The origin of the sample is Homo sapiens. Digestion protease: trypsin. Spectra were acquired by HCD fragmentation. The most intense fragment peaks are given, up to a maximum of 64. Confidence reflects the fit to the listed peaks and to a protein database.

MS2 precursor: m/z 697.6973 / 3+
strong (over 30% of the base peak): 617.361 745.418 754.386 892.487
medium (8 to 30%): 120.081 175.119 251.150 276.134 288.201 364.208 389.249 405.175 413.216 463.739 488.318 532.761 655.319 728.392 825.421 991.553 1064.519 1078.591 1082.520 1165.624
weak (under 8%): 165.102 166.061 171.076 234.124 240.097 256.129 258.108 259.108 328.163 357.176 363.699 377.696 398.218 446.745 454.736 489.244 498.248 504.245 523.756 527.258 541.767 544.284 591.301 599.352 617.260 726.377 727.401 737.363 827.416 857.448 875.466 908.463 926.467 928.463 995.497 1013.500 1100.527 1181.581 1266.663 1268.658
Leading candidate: LHFEQVATSSVFQEVTLR
Reliability: very high
Mods: none
Molecular formula: C94H147N25O29
Monoisotopic mass: 2090.0797 Da
Mass error: -4.6 ppm
Backbone bonds with an ion: 16 of 17
From protein: Alpha/beta-tubulin-N-acetyltransferase 9 (NAT9, Q9BTE0)
Residues: 159-176
Organism: Homo sapiens
Measured neutral mass: 2090.070 Da
Order not fixed by the main ion series: L1-H2
Matched peaks:
* 175.119 = y1
* 288.201 = y2
* 389.249 = y3
* 488.318 = y4
* 617.361 = y5
* 745.418 = y6
* 892.487 = y7
* 446.745 = y7(2+)
* 991.553 = y8
* 1078.591 = y9
* 1165.624 = y10
* 1266.663 = y11
* 251.150 = b2
* 398.218 = b3
* 527.258 = b4
* 655.319 = b5
* 328.163 = b5(2+)
* 754.386 = b6
* 377.696 = b6(2+)
* 825.421 = b7
* 413.216 = b7(2+)
* 926.467 = b8
* 463.739 = b8(2+)
* 1013.500 = b9
* 1100.527 = b10
* 599.352 = y5-18
* 727.401 = y6-18
* 728.392 = y6-17
* 364.208 = y6-18(2+)
* 875.466 = y7-17
* 737.363 = b6-17
* 908.463 = b8-18
* 454.736 = b8-18(2+)
* 995.497 = b9-18
* 498.248 = b9-18(2+)
* 1082.520 = b10-18
* 541.767 = b10-18(2+)
* 1181.581 = b11-18
* 591.301 = b11-18(2+)
* 240.097 = internal-EQ-18
* 258.108 = internal-EQ
* 276.134 = internal-FQ
* 357.176 = internal-EQV
* 405.175 = internal-FEQ
* 504.245 = internal-FEQV
* 120.081 = imm(F)